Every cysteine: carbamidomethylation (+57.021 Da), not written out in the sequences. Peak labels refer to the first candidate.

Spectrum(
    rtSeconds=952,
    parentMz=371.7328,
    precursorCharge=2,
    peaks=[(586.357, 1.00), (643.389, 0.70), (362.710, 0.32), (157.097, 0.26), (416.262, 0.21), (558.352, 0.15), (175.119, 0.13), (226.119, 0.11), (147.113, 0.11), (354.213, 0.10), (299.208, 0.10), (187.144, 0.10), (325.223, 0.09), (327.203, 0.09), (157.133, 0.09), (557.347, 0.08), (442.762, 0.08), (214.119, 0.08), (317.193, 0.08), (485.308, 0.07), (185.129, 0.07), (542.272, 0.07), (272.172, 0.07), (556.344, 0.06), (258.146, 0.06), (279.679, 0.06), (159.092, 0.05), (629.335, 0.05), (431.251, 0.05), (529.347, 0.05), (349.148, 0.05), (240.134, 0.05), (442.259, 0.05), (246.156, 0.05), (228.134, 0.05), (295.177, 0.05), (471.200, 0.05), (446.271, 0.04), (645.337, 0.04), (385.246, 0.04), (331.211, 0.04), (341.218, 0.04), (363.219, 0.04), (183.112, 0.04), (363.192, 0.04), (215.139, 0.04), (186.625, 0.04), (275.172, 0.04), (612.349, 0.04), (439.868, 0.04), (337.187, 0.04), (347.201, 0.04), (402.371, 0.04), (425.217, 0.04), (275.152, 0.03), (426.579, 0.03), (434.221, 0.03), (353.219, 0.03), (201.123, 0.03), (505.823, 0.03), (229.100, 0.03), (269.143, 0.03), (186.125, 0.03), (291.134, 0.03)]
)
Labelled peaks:
mz,ion
175.119,y1
246.156,y2
317.193,y3
416.262,y4
529.347,y5
643.389,y7
157.097,b2
214.119,b3
327.203,b4
186.125,a3
299.208,a4
363.219,prec-17^2
228.134,int GGL
341.218,int GLVA
Putative peptide: VGGLVAAR
Posterior probability: 0.99
Other contenders: none found
Calculated mass: 741.4497 Da
Precursor mass error: +1.8 ppm
Share of listed intensity explained: 33%
Backbone bonds with an ion: 7 of 7
Protein: Uncharacterized protein (TGME49_235420, S8GE84)
Taxon: Toxoplasma gondii
Neutral mass: 741.451 Da
Residues the ladder does not order: none

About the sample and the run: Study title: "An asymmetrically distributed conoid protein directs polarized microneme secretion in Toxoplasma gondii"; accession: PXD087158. The sample was taken from Toxoplasma gondii ME49. Experimental condition: extract: streptavidin enrichment of biotinylated proteins, in-gel tryptic digest. The sample was digested using trypsin.